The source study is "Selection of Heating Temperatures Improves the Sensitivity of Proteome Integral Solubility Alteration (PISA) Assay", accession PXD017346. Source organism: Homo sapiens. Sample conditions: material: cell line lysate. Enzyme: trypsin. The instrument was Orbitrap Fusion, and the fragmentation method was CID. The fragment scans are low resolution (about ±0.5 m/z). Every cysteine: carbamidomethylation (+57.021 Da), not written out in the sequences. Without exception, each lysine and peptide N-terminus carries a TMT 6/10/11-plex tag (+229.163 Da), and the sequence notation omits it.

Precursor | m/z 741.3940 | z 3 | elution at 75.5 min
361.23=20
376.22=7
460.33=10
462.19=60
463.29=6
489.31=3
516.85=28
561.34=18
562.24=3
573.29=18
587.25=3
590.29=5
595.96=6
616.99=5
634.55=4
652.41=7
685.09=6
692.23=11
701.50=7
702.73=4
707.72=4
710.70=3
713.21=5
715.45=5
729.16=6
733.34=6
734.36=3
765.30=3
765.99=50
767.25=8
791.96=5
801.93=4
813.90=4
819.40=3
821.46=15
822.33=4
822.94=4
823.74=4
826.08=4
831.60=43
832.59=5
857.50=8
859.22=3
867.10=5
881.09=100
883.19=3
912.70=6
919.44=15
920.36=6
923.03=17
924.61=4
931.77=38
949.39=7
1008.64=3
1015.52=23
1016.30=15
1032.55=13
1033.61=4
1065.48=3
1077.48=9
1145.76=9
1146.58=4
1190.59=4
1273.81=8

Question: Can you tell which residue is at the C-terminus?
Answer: R, that is, arginine.

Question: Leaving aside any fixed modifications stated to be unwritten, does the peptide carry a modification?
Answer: Nope.

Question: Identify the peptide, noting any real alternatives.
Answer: TASMLWLLQQEMVTWR
Match probability: 0.99
Close rivals: nothing close

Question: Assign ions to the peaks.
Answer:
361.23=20 y2
376.22=7 ?
460.33=10 b6 2+
462.19=60 y3
463.29=6 y3 13C
489.31=3 b3
516.85=28 b7 2+
561.34=18 y4
562.24=3 y4 13C
573.29=18 b8 2+
587.25=3 ?
590.29=5 ?
595.96=6 y9 2+
616.99=5 ?
634.55=4 ?
652.41=7 y10 2+
685.09=6 ?
692.23=11 y5 or b10-H2O 2+
701.50=7 b10 2+
702.73=4 ?
707.72=4 ?
710.70=3 ?
713.21=5 ?
715.45=5 b5-H2O
729.16=6 ?
733.34=6 b5
734.36=3 b5 13C
765.30=3 ?
765.99=50 b11 2+
767.25=8 ?
791.96=5 ?
801.93=4 y12 2+
813.90=4 ?
819.40=3 ?
821.46=15 y6
822.33=4 y6 13C
822.94=4 ?
823.74=4 ?
826.08=4 ?
831.60=43 b12 2+
832.59=5 ?
857.50=8 ?
859.22=3 ?
867.10=5 ?
881.09=100 b13 2+
883.19=3 ?
912.70=6 ?
919.44=15 b6
920.36=6 b6 13C
923.03=17 ?
924.61=4 ?
931.77=38 b14 2+
949.39=7 y7
1008.64=3 ?
1015.52=23 b15-H2O 2+ or b7-NH3
1016.30=15 ?
1032.55=13 b7
1033.61=4 b7 13C
1065.48=3 ?
1077.48=9 y8
1145.76=9 b8
1146.58=4 b8 13C
1190.59=4 y9
1273.81=8 b9

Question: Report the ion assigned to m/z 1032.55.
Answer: The ion observed at m/z 1032.55 is b7. It represents the first 7 residues (TASMLWL), charge 1+.

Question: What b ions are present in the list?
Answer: b3, b5, b6, b7, b8, b9, b10, b11, b12, b13 and b14.